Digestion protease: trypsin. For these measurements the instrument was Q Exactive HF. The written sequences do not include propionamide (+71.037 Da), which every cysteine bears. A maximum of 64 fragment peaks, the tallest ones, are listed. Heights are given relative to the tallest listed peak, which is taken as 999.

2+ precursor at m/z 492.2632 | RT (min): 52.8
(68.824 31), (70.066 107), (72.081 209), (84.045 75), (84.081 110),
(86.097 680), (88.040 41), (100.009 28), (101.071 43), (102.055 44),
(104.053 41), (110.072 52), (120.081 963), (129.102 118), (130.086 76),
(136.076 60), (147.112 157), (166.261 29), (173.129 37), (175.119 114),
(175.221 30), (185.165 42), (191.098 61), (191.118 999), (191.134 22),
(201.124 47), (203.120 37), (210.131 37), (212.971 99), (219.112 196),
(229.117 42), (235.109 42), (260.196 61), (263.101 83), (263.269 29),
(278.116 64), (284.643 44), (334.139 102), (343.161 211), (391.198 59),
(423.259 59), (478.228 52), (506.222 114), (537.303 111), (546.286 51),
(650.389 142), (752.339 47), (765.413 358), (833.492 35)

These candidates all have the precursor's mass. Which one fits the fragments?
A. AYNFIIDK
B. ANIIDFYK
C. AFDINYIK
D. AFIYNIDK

(C)
Series b and y, matched ions: 2 for A, 1 for B, 8 for C and 3 for D.

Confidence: 99%
Identified fragments:
m/z 191.12: a2
m/z 120.08: Imm-F
m/z 86.10: Imm-L/I
m/z 765.41: y6
m/z 343.16: int. DIN
m/z 219.11: b2
m/z 147.11: y1
m/z 650.39: y5
m/z 129.10: y1-H2O
m/z 506.22: int. DINY
m/z 537.30: y4
m/z 84.08: Imm-K-NH3
m/z 334.14: b3
m/z 263.10: int. FD
m/z 130.09: y1-NH3
m/z 260.20: y2
m/z 136.08: Imm-Y
m/z 423.26: y3
m/z 391.20: int. INY
m/z 201.12: int. DI-CO
m/z 229.12: int. DI
m/z 235.11: int. FD-CO
m/z 88.04: Imm-D